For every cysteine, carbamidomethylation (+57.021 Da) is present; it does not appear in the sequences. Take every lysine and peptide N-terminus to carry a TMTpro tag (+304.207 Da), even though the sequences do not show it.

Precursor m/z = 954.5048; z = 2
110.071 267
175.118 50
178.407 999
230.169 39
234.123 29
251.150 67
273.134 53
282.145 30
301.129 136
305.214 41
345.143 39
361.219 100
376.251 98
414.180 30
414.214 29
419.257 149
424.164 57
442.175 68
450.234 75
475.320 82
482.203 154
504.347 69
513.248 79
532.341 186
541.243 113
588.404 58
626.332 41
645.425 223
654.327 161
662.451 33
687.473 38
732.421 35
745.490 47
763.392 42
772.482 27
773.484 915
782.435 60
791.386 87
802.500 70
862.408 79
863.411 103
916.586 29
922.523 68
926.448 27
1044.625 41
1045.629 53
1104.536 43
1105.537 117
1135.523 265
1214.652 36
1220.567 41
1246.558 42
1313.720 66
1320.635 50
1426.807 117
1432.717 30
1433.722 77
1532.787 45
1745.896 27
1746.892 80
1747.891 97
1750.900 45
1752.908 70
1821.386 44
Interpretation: NIIQPPSCVLHYY
How sure: 0.99
Elemental formula: C82[13C]7H135N19[15N]2O23S | Calculated mass: 1906.9936 Da | Cleavages seen: 8 of 12 | Neutral mass: 1906.995 Da | Specificity: one end was not made by the enzyme | Order taken from the database: P5-C8
Peak annotations: [(345.143, "y2"), (482.203, "y3"), (1135.523, "y9"), (419.257, "b1"), (532.341, "b2"), (645.425, "b3"), (773.484, "b4"), (1214.652, "b8"), (1313.720, "b9"), (1426.807, "b10"), (782.435, "b11^2+"), (1246.558, "y10-NH3"), (504.347, "a2"), (745.490, "a4"), (282.145, "int. PPS"), (414.214, "int. LHY"), (442.175, "int. PPSC"), (541.243, "int. PPSCV"), (654.327, "int. PPSCVL"), (110.071, "Imm-H"), (305.214, "cleaved tag")]

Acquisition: This sample is of Homo sapiens origin. The enzyme used for digestion was trypsin. Spectra were recorded on Orbitrap Fusion Lumos using HCD fragmentation.